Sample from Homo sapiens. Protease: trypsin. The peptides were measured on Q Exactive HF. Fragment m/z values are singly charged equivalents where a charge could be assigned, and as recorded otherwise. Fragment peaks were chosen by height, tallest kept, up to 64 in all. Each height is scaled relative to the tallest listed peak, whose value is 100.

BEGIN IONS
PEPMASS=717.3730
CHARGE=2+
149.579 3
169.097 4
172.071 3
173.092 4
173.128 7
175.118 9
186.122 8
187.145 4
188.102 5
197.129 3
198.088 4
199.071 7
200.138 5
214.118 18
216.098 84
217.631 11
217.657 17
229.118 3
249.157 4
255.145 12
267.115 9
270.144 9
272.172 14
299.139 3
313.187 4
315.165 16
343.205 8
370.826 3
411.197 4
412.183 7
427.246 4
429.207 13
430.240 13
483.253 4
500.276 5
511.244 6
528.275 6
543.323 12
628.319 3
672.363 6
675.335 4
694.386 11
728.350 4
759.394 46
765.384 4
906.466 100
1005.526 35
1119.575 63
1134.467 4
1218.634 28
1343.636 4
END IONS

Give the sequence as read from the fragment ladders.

Precursor (2+) at m/z 717.3730: neutral mass 1432.731 Da.

From a start of water plus a proton (19.018), the y ions read from the C-terminal end:
y1 175.118: +156.100 = R
y2 272.172: +97.054 = P
y3 343.205: +71.033 = A
y4 430.240: +87.035 = S
y5 543.323: +113.083 = L/I
y6 672.363: +129.040 = E
y7 759.394: +87.031 = S
y8 906.466: +147.072 = F
y9 1005.526: +99.060 = V
y10 1119.575: +114.049 = N
y11 1218.634: +99.059 = V
Delta mass, final y ion to intact peptide (MH+): 215.10 = a gap that may be N + T, or Q + S (this step gives no order)

b series, read from the N-terminus, beginning at a proton (1.007):
b2 216.098: +215.091 = a gap that may be N + T, or Q + S (this step gives no order)
b3 315.165: +99.067 = V
b4 429.207: +114.042 = N
b5 528.275: +99.068 = V
b6 675.335: +147.060 = F

The steps fix [215.091]VNVFSELSAPR, where a mass stands for residues that they leave open. L stands for leucine or isoleucine, which have the same mass.

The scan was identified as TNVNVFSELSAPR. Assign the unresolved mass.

215.091 = TN (calculated 215.091)
The peptide's calculated mass is 1432.731 Da.

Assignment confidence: confident
Matched peaks: 169.097 -> AP internal, 175.118 -> y1, 186.122 -> NV-CO internal, 188.102 -> a2, 198.088 -> b2-H2O, 199.071 -> b2-NH3, 214.118 -> NV internal, 216.098 -> b2, 255.145 -> y2-NH3, 272.172 -> y2, 313.187 -> VNV internal, 315.165 -> b3, 343.205 -> y3, 411.197 -> b4-H2O, 412.183 -> b4-NH3, 429.207 -> b4, 430.240 -> y4, 511.244 -> b5-NH3, 528.275 -> b5, 543.323 -> y5, 672.363 -> y6, 675.335 -> b6, 759.394 -> y7, 906.466 -> y8, 1005.526 -> y9, 1119.575 -> y10, 1218.634 -> y11